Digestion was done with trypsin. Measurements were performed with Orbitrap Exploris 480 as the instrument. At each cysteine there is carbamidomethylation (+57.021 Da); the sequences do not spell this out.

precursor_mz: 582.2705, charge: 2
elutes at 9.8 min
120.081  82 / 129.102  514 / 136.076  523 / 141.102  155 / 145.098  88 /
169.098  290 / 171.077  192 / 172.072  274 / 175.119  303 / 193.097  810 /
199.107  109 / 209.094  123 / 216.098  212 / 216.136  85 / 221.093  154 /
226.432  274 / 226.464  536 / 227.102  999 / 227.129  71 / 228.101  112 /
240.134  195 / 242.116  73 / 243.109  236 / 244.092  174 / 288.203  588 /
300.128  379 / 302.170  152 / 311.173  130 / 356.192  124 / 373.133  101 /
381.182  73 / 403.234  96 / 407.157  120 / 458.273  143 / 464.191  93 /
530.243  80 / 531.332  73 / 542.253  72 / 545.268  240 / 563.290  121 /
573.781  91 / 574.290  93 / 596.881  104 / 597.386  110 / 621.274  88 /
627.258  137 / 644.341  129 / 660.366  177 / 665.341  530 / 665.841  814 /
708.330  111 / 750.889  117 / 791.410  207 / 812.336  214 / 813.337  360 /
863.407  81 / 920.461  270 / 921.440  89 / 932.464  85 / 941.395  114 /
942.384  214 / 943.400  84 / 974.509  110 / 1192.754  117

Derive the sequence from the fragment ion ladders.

Precursor m/z 582.2705 at 2+ works out to 1162.526 Da neutral mass.

Series: y; read from: C-terminus; start: water plus a proton (19.018):
y1 175.119: +156.101 = R
y2 288.203: +113.084 = L/I
y3 403.234: +115.031 = D
y4 531.332: +128.098 = K
y5 660.366: +129.034 = E
y6 791.410: +131.044 = M
y7 920.461: +129.051 = E
From the final y ion to the whole peptide (MH+): 243.07 = maybe D + Q, or E + N; order not shown

The b ladder begins at 1.007 (a proton) and is read from the N-terminus:
b2 244.092: +243.085 = maybe D + Q, or E + N, or G + W; order not shown
b3 373.133: +129.041 = E

Partial sequence: {243.085}EMEKDLR. L stands for leucine or isoleucine, which have the same mass.

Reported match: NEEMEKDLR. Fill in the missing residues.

The gap of 243.085 is NE, calculated 243.086.
Its calculated mass is 1162.529 Da, and the precursor gives 1162.526.

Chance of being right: 99%
Marked peaks: y1 = 175.119, y2 = 288.203, y3 = 403.234, y4 = 531.332, y5 = 660.366, y6 = 791.410, y7 = 920.461, b2 = 244.092, b3 = 373.133, a2 = 216.098